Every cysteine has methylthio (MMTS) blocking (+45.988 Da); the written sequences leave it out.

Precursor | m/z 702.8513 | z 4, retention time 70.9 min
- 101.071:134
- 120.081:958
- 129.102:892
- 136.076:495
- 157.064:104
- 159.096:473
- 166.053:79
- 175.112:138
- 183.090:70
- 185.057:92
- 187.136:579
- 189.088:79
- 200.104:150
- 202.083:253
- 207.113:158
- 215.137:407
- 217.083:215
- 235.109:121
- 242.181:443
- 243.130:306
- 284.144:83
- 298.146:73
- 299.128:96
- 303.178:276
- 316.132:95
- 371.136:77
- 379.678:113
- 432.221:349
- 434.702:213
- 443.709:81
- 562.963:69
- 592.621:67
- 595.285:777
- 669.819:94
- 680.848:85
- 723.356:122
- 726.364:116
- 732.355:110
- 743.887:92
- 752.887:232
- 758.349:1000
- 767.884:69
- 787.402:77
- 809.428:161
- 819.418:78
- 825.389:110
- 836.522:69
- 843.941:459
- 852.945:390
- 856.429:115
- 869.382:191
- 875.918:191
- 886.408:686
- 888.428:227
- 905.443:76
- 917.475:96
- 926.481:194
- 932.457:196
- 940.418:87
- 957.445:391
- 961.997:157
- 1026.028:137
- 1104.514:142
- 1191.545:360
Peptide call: LKPASTFTNEKGETISFAQYYEQR (confidence 0.90)
Modifications: none
Elemental formula: C126H190N32O41
Matched intensity: 58%
Measured neutral mass: 2807.376 Da
Residues the ladder does not order: L1-T14, Q23-R24
Fragment assignments: 101.07 imm Q, 120.08 imm F, 136.08 imm Y, 189.09 internal ST, 200.10 internal AQ, 207.11 internal SF-CO, 235.11 internal SF, 298.15 y4^2+, 303.18 y2, 379.68 y5^2+, 432.22 y3, 434.70 y6-H2O^2+, 443.71 y6^2+, 595.29 y4, 743.89 b14-H2O^2+, 752.89 b14^2+, 758.35 y5, 809.43 b15^2+, 843.94 b16-H2O^2+, 852.95 b16^2+, 869.38 y6-NH3, 886.41 y6, 917.48 b17-H2O^2+, 926.48 b17^2+, 940.42 y7-NH3, 957.45 y7, 962.00 b18^2+, 1026.03 b19^2+, 1104.51 y8, 1191.55 y9

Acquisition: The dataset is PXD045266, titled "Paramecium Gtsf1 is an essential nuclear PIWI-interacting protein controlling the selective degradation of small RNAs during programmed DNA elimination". The sample was prepared from Paramecium triaurelia. Sample conditions: strain: 51; material: whole cells; time: about 1.5 h before onset of autogamy; extract: anti-FLAG immunoprecipitation. Protease used: trypsin. Analysis was carried out on LTQ Orbitrap Elite.